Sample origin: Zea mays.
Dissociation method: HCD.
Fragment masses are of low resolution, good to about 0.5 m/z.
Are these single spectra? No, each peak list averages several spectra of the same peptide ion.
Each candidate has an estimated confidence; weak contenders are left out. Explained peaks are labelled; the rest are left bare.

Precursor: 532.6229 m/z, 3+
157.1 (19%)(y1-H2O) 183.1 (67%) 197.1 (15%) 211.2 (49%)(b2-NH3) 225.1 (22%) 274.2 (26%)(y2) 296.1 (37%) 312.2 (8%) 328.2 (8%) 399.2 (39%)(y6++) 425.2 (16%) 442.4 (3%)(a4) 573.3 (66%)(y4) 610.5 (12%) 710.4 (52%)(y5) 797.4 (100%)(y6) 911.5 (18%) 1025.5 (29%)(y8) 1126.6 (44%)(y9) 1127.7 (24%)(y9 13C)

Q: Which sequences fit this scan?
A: LNLETDISHWIVR
Confidence in the match: 99%

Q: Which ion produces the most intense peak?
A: Identity of m/z 797.4: y6 - the last 6 residues (SHWIVR), charge 1+.

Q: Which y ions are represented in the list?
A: y2, y4, y5, y6, y8 and y9.